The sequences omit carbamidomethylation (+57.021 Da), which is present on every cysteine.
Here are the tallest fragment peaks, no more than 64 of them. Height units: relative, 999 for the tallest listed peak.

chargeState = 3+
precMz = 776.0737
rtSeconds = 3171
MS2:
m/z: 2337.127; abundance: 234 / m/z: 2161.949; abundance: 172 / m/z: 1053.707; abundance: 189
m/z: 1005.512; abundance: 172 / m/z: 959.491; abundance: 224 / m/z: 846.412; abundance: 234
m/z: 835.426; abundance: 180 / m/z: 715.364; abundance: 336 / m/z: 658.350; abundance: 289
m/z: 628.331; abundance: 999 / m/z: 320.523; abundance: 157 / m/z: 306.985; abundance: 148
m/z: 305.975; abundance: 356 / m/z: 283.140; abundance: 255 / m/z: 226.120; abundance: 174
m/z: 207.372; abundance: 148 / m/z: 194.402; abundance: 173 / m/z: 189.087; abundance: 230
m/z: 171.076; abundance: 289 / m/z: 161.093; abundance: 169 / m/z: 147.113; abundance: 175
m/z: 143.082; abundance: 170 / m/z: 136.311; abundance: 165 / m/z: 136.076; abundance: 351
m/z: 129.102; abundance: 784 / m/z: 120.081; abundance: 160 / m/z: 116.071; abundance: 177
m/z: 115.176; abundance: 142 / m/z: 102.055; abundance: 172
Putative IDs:
1) STEGPQGAVAIKLDLMSPPESAK	fairly high
Theoretical neutral mass: 2325.1886 Da
Precursor error: +4.6 ppm
Matched intensity: 56%
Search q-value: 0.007
Protein's organism: Homo sapiens
Precursor neutral mass: 2325.199 Da
Order not shown by the fragments: S1-T2, E3-I11, K12-D14, P18-A22
Assigned peaks: 102.055 -> imm E | 129.102 -> y1-H2O | 147.113 -> y1 | 161.093 -> a2 | 171.076 -> b2-H2O | 189.087 -> b2 | 283.140 -> int(GPQ) | 628.331 -> y6 | 658.350 -> y12(2+) | 715.364 -> y7 | 846.412 -> y8 | 959.491 -> y9

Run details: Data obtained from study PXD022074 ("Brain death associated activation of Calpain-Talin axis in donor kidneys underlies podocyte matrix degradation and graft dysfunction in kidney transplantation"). Sample source (organism): Homo sapiens. Conditions of this sample: run type: fraction series; material: kidney cortex biopsy, pooled; fraction: gel slice 08. The protease used was trypsin. Instrument used: Q Exactive HF.